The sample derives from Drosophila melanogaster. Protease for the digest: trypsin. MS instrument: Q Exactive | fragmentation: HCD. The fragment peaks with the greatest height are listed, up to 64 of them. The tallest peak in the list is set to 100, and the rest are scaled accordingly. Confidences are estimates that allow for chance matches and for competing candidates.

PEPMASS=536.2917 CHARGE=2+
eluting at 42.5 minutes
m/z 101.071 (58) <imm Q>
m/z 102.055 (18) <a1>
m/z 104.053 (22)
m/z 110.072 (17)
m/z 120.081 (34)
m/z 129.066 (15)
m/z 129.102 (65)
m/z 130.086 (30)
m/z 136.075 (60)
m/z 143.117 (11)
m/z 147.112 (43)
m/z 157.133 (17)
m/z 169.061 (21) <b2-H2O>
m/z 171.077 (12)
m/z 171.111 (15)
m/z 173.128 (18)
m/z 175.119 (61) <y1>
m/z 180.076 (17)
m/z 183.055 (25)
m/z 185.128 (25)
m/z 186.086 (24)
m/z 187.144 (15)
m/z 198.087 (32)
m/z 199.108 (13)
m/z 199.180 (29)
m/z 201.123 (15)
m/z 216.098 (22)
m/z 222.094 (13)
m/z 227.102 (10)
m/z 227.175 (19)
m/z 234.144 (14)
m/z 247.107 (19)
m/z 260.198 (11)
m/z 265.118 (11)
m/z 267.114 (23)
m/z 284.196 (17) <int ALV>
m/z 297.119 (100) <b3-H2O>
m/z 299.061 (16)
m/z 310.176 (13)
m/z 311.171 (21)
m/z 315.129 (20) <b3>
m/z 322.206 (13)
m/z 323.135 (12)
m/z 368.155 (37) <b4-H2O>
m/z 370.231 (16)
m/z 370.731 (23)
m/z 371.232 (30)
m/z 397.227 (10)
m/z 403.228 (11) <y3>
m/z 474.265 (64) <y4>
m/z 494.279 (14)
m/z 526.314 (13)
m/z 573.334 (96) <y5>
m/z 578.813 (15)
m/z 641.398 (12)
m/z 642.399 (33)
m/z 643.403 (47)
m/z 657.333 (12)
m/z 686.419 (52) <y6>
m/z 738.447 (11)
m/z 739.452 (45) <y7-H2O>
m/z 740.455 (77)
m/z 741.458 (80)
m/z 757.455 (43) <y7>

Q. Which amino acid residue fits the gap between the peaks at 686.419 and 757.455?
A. A difference of 71.036 is observed; it matches alanine (A), residue mass 71.037.

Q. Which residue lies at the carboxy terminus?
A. The residue is arginine (R).

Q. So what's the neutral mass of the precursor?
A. 1070.569 Da, where the mass equals 2 times (m/z − 1.00728).

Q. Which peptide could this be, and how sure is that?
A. EGQALVALDR [confident, 99%]

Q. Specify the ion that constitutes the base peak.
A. The ion observed at m/z 297.119 is b3-H2O. It represents the first 3 residues (EGQ), charge 1+ after loss of water.

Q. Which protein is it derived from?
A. Uncoordinated 115a, isoform B (Unc-115a, E1JIH3), residues 220 to 229 (not unique: other genes encoding it, 3).